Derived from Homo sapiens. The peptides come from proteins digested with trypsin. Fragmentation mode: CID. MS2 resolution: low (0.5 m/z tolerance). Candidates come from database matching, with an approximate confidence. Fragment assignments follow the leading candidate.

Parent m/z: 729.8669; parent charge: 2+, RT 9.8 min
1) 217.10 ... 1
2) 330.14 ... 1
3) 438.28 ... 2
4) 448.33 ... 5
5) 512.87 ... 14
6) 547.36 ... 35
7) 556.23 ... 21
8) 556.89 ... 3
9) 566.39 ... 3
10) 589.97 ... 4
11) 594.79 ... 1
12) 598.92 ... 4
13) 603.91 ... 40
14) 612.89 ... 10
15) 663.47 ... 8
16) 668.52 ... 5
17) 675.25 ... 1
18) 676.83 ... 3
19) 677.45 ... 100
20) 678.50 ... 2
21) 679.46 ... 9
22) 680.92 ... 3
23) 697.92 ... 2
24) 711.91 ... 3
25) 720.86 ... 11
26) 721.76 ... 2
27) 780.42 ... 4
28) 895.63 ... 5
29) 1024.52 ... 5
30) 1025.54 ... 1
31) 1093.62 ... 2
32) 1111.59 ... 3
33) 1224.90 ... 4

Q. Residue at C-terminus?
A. S (serine).

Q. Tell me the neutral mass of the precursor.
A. Evaluating 2 × (m/z − 1.00728) gives 1457.719 Da.

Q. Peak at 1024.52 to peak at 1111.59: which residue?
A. Observed difference: 87.07. Matching residue: serine (S). Residue mass: 87.03.

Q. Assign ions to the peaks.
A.
b2 438.28
b3 566.39
b6 895.63
b6(2+) 448.33
b7 1024.52
b7(2+) 512.87
b8 1111.59
b8(2+) 556.23
b9 1224.90
b9(2+) 612.89
b10(2+) 677.45
b8-18 1093.62
b8-18(2+) 547.36
b9-18(2+) 603.91
b4 or y6 679.46
parent-18(2+) 720.86
b7+i 1025.54

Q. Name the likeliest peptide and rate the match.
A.
* (tmt)-AHQITDESLES - 99%

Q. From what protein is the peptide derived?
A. Synaptosomal-associated protein 23 (SNAP23, O00161), residues 13 to 23.

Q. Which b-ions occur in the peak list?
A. b2, b3, b6, b7, b8, b9 and b10.